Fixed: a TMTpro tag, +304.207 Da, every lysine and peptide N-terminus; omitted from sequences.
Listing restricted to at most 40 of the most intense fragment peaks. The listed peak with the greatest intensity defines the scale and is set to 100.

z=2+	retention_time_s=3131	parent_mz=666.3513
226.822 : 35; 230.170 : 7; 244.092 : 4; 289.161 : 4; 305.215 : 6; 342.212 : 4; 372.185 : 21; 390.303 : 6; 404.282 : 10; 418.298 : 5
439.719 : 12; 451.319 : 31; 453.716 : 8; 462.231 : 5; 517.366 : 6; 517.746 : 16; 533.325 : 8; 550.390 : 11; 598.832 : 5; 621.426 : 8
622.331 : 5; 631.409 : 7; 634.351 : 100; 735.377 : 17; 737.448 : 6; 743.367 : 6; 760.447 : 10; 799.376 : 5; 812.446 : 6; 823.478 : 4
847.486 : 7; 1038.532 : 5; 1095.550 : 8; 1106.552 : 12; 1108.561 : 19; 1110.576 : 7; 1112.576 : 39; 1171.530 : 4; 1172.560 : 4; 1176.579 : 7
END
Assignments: y6 799.376, b1 418.298, b2 533.325, y6-CH4SO 735.377, a1 390.303, parent-CH4SO^2 634.351, intact tag 305.215
Best match: IDSM(+15.99)YNLR (high, 90%)
Formula: C51[13C]7H95N13[15N]2O18S | Explained intensity: 30% | Bonds covered: 2 of 7 | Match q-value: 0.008 | Observed mass: 1330.688 Da | Residues whose order the peaks leave open: S3-R8

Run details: The peptides come from proteins digested with trypsin. Instrument for these spectra: Orbitrap Fusion Lumos.